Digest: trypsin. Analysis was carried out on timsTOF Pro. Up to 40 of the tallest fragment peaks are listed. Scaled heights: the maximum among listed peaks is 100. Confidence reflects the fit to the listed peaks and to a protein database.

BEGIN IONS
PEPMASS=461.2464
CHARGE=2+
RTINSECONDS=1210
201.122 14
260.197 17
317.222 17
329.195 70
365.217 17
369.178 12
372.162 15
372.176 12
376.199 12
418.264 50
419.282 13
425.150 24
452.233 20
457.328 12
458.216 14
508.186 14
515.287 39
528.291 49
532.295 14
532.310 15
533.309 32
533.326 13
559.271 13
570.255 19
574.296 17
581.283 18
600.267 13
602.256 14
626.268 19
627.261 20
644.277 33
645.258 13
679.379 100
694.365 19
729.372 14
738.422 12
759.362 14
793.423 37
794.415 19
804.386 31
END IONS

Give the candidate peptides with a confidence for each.
QNFNTGIK (prob. 99%)

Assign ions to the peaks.
- 201.12: y4-NH3++
- 260.20: y2+
- 317.22: y3+
- 418.26: y4+
- 515.29: y5-NH3+
- 532.31: y5+
- 644.28: b6-H2O+
- 645.26: b6-NH3+
- 679.38: y6+
- 793.42: y7+